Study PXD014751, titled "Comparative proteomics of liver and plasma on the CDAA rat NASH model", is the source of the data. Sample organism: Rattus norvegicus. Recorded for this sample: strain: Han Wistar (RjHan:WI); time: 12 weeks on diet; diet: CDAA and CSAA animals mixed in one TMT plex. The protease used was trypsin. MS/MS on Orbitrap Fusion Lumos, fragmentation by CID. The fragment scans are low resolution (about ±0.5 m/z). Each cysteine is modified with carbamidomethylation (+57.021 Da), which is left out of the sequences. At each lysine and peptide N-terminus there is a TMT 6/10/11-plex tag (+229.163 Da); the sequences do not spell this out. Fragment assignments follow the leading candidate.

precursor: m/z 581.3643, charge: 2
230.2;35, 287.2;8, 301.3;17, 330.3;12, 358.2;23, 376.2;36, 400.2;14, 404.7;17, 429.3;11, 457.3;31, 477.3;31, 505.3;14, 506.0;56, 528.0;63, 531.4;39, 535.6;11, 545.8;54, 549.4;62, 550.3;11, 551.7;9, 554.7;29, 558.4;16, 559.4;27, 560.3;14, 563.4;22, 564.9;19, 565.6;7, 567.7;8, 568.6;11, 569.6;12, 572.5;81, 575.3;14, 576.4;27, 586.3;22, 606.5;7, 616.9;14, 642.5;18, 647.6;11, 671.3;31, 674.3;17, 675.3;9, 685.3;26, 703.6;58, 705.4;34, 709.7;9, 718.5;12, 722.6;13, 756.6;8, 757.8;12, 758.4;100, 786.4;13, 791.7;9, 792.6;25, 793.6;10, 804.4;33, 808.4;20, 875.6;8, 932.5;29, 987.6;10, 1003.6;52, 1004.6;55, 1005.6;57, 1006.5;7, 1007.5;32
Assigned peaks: 376.2 = y1, 477.3 = y2, 576.4 = y3, 705.4 = y4, 804.4 = y5, 875.6 = y6, 287.2 = b1, 358.2 = b2, 457.3 = b3, 586.3 = b4, 685.3 = b5, 786.4 = b6, 558.4 = y3-H2O, 330.3 = a2, 429.3 = a3 or y6-H2O 2+, 572.5 = precursor-H2O 2+
Proposed peptides: {"GAVEVTK": "firm"}
Monoisotopic mass: 1160.7171 Da | Mass error: -2.6 ppm | Matched intensity: 26% | Bond coverage: 6 of 6 | Protein match: Estradiol 17-beta-dehydrogenase 2 (Hsd17b2, Q62730) | Location: 196-202 | Organism: Rattus norvegicus | Observed mass: 1160.714 Da | Termini: one end was not made by the enzyme